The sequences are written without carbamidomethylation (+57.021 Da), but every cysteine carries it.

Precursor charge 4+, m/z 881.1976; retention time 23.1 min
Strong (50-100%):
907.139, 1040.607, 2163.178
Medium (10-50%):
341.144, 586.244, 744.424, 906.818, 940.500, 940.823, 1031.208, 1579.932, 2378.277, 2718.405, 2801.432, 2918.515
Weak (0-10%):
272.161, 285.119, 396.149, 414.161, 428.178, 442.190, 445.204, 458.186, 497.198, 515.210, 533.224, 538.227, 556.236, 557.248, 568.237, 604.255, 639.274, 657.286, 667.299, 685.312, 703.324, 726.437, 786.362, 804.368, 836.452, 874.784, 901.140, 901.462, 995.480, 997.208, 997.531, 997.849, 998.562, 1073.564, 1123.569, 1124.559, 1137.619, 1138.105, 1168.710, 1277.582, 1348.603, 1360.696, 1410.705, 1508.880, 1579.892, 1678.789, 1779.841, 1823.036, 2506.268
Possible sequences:
- GASSETAVTPDQSQPAGDKDAGPSVKPAKPAVTASAK	good, 90%
Theoretical neutral mass: 3520.7645 Da
Bond coverage: 13 of 36
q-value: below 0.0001
Protein: Telomeric single stranded DNA binding POT1/Cdc13 domain-containing protein (SMACR_02602, A0A8S9A5N0)
Organism: Sordaria macrospora
Order not shown by the fragments: G1-T6, P10-Q12, S13-Q14, P15-D18, K19-D20, P23-V25, P27-K29, P30-K37
Matched peaks: y23 2163.178, y11 1040.607, y30 2918.515, y28 2718.405, y28^3+ 906.818, y29^3+ 940.500, y25 2378.277, y8 744.424, y29-18 2801.432, b7-18 586.244, y17 1579.932, internal PDQ 341.144, y19 1823.036, b7 604.255, internal PDQSQ 556.236, b8-18 685.312, b8 703.324, b6 533.224, b9-18 786.362, b6-18 515.210, y12 1168.710, y16 1508.880, internal TAV 272.161, internal PDQS 428.178, b9 804.368, b4-18 285.119, b5-18 414.161, y31^3+ 997.208, y15^2+ 726.437, y24-17^2+ 1137.619, y23-17^2+ 1073.564, internal TPDQ 442.190

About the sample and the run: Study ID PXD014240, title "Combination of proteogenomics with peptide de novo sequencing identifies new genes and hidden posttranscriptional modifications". Sample organism: Sordaria macrospora. Sample details: strain: R19027 (wild type); genotype: wild type; genome: PRJNA391581; material: mycelium; time: 7 days; medium: BMM liquid medium; method: trypsin digestion, pH 8. Protein digestion was performed with trypsin.